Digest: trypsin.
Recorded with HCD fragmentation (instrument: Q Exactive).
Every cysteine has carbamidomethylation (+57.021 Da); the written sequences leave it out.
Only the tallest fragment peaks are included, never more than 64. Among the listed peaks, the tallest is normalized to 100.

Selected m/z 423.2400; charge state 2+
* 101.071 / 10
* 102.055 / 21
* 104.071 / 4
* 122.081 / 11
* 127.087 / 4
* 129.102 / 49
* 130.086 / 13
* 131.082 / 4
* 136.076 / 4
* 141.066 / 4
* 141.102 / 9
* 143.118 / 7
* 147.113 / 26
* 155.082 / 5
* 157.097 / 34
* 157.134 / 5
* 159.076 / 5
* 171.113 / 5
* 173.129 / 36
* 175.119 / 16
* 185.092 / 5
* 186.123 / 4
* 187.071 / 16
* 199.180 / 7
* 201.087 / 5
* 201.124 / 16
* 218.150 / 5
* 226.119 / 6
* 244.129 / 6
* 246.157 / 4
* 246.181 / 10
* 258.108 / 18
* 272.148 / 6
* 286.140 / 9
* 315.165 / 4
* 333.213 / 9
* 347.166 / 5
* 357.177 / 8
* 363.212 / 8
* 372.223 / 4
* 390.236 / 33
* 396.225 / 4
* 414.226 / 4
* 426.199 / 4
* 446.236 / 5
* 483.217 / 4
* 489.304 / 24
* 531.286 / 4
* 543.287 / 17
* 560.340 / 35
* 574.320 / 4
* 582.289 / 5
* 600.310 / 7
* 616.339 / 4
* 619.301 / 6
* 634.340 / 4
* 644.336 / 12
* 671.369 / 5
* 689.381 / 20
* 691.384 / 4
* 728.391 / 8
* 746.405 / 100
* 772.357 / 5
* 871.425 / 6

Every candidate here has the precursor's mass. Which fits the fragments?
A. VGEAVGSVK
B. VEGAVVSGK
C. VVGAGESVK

Candidate A.

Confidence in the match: 99%
Labelled peaks:
746.405  y8
129.102  a2
560.340  y6
157.097  b2
390.236  y4
147.113  y1
489.304  y5
102.055  imm. E
689.381  y7
258.108  int(GEA)
187.071  int(GE)
130.086  y1-NH3
246.181  y2
286.140  b3
333.213  y3
728.391  y8-H2O
357.177  b4
143.118  int(AV-CO)
244.129  int(VGS)
226.119  int(VGS-H2O)
159.076  int(GE-CO)
582.289  b7-H2O
201.087  int(EA)
671.369  y7-H2O
171.113  int(AV)
372.223  y4-H2O
315.165  int(AVGS)